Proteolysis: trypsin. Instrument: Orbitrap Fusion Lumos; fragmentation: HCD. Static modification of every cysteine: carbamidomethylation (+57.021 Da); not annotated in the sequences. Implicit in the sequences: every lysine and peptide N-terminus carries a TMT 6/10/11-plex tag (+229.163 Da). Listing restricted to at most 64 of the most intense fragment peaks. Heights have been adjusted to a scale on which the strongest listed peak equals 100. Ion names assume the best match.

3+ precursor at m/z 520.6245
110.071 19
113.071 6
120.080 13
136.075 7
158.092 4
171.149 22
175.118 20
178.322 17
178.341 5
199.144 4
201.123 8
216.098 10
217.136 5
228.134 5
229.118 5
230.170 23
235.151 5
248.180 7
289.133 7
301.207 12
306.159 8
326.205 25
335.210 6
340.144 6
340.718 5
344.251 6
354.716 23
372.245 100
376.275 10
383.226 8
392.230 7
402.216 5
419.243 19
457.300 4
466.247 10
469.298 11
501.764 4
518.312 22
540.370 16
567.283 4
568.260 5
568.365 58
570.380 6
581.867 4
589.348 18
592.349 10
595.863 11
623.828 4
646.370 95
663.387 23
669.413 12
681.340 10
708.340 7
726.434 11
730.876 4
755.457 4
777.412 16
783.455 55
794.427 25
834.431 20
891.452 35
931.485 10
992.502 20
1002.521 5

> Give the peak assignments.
{"175.118": "y1+ +R", "306.159": "y2+ +M", "419.243": "y3+ +L", "518.312": "y4+ +V", "589.348": "y5+ +A", "646.370": "y6+ +G", "777.412": "y7+ +M", "834.431": "y8+ +G", "891.452": "y9+ +G", "992.502": "y10+ +T", "301.207": "b1+ +A", "372.245": "b2+ +A", "469.298": "b3+ +P", "568.365": "b4+ +V", "669.413": "b5+ +T", "726.434": "b6+ +G", "783.455": "b7+ +G", "158.092": "y1-NH3+", "289.133": "y2-NH3+", "402.216": "y3-NH3+", "344.251": "a2+", "540.370": "a4+", "755.457": "a7+", "201.123": "VT internal", "216.098": "TGG internal", "228.134": "GAV internal", "230.170": "cleaved tag"}

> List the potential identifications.
1. AAPVTGGMGAVLMR: 0.99

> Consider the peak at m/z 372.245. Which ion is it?
At m/z 372.245 the ion is b2+, which denotes the first 2 residues (AA), charge 1+.

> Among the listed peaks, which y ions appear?
y1, y2, y3, y4, y5, y6, y7, y8, y9 and y10.

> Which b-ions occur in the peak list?
b1, b2, b3, b4, b5, b6 and b7.